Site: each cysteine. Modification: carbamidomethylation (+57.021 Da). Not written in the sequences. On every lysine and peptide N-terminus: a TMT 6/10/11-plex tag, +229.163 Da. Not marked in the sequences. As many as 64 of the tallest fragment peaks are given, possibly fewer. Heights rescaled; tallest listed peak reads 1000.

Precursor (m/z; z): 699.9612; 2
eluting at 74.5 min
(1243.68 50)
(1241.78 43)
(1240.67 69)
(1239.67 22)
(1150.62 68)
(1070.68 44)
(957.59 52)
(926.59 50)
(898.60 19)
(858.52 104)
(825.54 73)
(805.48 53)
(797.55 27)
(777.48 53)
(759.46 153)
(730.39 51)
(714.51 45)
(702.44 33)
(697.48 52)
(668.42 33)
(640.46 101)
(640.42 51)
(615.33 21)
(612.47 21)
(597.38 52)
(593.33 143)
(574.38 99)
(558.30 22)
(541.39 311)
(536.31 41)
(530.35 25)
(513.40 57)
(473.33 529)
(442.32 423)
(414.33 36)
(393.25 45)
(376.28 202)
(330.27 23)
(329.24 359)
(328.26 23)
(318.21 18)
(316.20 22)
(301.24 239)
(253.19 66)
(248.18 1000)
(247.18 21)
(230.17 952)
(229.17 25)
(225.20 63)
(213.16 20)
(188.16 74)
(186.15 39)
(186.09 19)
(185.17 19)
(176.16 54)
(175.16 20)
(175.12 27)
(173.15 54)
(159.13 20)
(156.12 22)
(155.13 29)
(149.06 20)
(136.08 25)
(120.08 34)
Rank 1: VLVVGQTPK (99%)
Mods: only the fixed ones | Chemical formula: C59[13C]8H117N13[15N]2O16 | Calculated monoisotopic mass: 1397.9012 Da | Explained intensity: 61% | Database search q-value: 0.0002 | Protein: Carboxypeptidase M (Cpm, Q80V42) | Protein positions: 59-67 | Species: Mus musculus | Termini: one end was not made by the enzyme
Annotated peaks: intact tag = 230.17 | y2 = 473.33 | b2 = 442.32 | b1 = 329.24 | b3 = 541.39 | a1 = 301.24 | y1 = 376.28 | y5 = 759.46 | y6 = 858.52 | b4 = 640.46 | y3 = 574.38 | b6 = 825.54 | a3 = 513.40 | b5 = 697.48 | y7 = 957.59 | b7 = 926.59 | y8 = 1070.68 | a2 = 414.33 | y4 = 702.44 | a6 = 797.55 | a4 = 612.47 | internal LV = 213.16 | a7 = 898.60 | internal GQ = 186.09 | internal LV-28 = 185.17

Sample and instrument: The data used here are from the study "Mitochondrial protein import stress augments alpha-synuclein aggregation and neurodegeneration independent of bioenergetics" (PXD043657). Sample organism: Mus musculus. Sample conditions: material: spinal cord, Triton X-100 insoluble fraction; extract: 0.5% Triton X-100 insoluble fraction. For digestion, trypsin was used. These spectra were measured on Orbitrap Fusion Lumos.